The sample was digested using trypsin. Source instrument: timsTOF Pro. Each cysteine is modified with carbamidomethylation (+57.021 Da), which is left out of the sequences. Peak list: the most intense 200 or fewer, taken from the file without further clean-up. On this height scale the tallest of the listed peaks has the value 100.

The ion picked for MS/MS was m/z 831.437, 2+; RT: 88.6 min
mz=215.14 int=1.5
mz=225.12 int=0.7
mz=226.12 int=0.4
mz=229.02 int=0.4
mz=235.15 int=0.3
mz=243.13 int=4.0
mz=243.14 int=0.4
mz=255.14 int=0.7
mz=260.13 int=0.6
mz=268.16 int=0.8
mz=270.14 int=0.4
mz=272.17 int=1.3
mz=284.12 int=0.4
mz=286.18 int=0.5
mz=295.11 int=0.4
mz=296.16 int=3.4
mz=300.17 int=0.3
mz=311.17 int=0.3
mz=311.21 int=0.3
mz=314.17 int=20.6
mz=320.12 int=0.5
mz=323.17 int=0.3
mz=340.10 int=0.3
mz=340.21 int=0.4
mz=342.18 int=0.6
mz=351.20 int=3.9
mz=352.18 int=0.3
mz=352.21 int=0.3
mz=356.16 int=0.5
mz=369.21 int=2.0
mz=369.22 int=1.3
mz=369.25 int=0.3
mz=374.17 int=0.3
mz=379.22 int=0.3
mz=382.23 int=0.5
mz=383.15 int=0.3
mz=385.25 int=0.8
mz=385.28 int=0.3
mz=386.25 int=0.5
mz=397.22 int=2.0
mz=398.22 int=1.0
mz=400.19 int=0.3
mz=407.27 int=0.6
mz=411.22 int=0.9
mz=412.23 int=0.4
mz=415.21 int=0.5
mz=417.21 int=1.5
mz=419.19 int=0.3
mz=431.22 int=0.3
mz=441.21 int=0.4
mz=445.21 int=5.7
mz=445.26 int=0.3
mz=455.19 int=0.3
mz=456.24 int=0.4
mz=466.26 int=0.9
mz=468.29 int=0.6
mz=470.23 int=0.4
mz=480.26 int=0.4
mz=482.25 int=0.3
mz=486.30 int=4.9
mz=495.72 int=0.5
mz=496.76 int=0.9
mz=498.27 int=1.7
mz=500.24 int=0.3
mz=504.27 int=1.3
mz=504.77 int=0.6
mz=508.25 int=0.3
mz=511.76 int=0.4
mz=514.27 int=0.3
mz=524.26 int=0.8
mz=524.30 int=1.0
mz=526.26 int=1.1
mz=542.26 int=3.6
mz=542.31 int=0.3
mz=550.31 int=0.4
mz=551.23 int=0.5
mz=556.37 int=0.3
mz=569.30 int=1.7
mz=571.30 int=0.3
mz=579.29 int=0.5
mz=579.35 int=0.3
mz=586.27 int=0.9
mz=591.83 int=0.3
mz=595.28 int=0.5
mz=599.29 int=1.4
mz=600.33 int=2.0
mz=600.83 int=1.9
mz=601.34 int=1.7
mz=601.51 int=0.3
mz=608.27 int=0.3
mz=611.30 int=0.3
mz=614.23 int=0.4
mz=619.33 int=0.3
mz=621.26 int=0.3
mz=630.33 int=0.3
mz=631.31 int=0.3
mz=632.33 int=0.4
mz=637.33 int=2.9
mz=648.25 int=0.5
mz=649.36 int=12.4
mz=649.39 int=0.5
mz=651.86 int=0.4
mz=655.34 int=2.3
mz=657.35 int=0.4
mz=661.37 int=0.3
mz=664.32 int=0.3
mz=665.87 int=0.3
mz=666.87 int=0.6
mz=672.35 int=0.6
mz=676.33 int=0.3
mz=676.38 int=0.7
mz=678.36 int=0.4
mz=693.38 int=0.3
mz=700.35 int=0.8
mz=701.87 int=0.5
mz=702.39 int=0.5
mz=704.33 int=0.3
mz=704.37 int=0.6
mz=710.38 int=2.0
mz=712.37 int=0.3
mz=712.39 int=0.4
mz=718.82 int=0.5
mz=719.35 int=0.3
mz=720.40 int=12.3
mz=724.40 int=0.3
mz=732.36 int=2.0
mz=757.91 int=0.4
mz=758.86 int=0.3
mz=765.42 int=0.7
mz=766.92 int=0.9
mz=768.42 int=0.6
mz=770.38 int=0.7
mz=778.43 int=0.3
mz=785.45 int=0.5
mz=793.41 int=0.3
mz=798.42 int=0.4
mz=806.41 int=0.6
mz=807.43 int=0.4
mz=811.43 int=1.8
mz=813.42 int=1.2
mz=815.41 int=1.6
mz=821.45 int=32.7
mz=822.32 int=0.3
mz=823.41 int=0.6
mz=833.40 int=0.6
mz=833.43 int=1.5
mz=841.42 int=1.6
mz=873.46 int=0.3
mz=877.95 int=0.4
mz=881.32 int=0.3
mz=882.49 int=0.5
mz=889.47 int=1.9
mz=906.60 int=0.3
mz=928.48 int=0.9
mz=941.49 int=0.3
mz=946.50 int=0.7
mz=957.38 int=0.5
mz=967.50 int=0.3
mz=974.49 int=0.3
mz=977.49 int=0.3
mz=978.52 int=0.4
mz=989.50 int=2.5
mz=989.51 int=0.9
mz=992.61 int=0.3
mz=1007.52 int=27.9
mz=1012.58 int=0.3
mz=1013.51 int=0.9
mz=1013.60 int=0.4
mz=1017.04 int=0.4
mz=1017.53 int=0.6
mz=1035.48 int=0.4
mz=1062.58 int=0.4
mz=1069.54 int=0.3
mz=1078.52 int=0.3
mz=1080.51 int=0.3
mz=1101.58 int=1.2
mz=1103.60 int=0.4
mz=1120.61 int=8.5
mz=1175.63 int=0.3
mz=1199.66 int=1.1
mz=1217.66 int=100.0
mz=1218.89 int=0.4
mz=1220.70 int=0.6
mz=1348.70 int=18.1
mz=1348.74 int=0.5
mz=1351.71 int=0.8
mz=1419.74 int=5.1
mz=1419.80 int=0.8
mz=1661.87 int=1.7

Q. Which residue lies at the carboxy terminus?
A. It is arginine (R).

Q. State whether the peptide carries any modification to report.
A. None.

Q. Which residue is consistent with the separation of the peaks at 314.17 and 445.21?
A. The step is 131.04; methionine (M) has residue mass 131.04 and matches it.

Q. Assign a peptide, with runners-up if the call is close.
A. ELAMPLWTAYTLPR (99%)

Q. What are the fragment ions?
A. 215.14 a2, 225.12 b2-H2O, 243.13 b2, 255.14 y2-NH3, 272.17 y2, 296.16 b3-H2O, 300.17 int LW, 314.17 b3, 342.18 int MPL, 385.25 y3, 397.22 int PLW, 398.22 int PLW M+1, 417.21 a4, 445.21 b4, 468.29 y4-H2O, 486.30 y4, 498.27 int PLWT, 504.27 y8^2, 504.77 y8^2 M+1, 542.26 b5, 569.30 int PLWTA, 600.33 y10-H2O^2, 600.83 y10-H2O^2 M+1, 601.34 y10-H2O^2 M+2, 632.33 y5-NH3, 637.33 b6-H2O, 649.36 y5, 655.34 b6, 702.39 y6-H2O, 720.40 y6, 732.36 int PLWTAY, 757.91 y13-H2O^2, 766.92 y13^2, 813.42 a7, 821.45 y7, 823.41 b7-H2O, 841.42 b7, 989.50 y8-H2O, 1007.52 y8, 1013.51 b9, 1120.61 y9, 1199.66 y10-H2O, 1217.66 y10, 1348.70 y11, 1419.74 y12, 1661.87 parent

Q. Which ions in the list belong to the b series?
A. b2, b3, b4, b5, b6, b7 and b9.

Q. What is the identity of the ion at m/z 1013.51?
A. m/z 1013.51 is labelled b9, which refers to the first 9 residues (ELAMPLWTA), charge 1+.

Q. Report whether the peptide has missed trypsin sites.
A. No missed sites.

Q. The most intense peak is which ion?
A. m/z 1217.66 = y10; the last 10 residues (PLWTAYTLPR), charge 1+.